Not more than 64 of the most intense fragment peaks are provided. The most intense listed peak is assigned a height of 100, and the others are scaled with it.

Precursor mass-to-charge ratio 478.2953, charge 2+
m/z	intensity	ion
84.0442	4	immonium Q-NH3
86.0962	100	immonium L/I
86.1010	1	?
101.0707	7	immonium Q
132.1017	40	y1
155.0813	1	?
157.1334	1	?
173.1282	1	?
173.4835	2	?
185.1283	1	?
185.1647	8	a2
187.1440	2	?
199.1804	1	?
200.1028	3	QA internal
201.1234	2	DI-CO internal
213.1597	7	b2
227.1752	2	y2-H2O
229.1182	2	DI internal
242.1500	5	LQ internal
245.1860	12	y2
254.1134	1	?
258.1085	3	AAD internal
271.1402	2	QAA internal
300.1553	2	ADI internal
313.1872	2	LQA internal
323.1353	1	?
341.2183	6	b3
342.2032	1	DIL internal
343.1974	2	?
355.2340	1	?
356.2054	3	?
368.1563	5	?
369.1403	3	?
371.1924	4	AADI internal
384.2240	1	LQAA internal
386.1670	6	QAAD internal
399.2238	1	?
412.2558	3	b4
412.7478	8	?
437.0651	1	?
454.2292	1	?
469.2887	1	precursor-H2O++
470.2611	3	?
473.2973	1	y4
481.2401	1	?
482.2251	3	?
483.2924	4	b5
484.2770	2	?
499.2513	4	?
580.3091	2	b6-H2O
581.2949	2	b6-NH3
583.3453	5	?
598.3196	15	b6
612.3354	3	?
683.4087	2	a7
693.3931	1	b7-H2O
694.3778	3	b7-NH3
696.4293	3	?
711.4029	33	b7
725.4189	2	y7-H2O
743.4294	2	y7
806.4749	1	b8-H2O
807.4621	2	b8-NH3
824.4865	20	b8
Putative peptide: VLQAADILL (very high)
Modified residues: none
Formula: C44H78N10O13
Theoretical neutral mass: 954.5750 Da
Error: +1.1 ppm
Bonds covered: 7 of 8
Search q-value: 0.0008
Species: Homo sapiens

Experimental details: Taxonomy: Homo sapiens. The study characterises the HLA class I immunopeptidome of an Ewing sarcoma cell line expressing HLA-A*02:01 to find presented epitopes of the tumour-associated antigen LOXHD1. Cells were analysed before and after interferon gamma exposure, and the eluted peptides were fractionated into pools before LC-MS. Sample conditions: run type: fraction series; strain: SK-N-MC expressing HLA-A*02:01; material: cells; health: Ewing sarcoma; treatment: interferon gamma; dose: 100 IU/mL; time: 24 h; extract: HLA class I peptides (bb7.2 immunoprecipitation); fraction: 10. The spectra come from peptides that were not subjected to protease digestion. MS instrument: Orbitrap Fusion | fragmentation: HCD.